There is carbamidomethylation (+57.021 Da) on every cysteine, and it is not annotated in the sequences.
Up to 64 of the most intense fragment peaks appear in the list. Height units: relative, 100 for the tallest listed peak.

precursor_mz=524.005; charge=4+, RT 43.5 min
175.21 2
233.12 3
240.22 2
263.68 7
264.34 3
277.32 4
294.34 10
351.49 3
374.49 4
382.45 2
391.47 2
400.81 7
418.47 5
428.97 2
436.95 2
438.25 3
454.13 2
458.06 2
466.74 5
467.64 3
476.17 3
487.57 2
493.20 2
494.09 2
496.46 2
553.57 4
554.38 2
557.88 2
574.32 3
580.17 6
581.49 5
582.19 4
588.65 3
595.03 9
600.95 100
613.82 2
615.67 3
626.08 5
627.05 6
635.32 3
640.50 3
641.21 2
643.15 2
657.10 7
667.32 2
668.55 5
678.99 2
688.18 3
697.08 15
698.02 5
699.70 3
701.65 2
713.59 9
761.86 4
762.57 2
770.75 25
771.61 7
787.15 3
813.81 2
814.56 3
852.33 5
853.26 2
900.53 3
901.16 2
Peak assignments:
  668.55 y5
  580.17 y9++
  615.67 y10++
  697.08 y11++
  770.75 y12++
  294.34 b2
  657.10 b10++
  713.59 b11++
  787.15 b12++
  595.03 y14-H2O+++
  277.32 b2-NH3
Rank 1: RHPYFYAPELLFFAKR + a potassium ion in place of a proton (+37.956 Da) (site open) (highly likely, 90%)
Protein match: Albumin (ALB, P02768)
Organism: Homo sapiens

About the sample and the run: The sample under study is from Homo sapiens. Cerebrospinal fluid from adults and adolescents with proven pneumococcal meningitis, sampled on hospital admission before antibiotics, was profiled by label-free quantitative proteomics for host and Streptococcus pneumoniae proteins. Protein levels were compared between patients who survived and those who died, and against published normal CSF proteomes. Sample details: material: cerebrospinal fluid; clinical group: pneumococcal meningitis; time: hospital admission, before antibiotics. Enzyme: trypsin. Fragmentation was carried out by CID, with LTQ Orbitrap as the instrument. The fragment scans are low resolution (about ±0.5 m/z).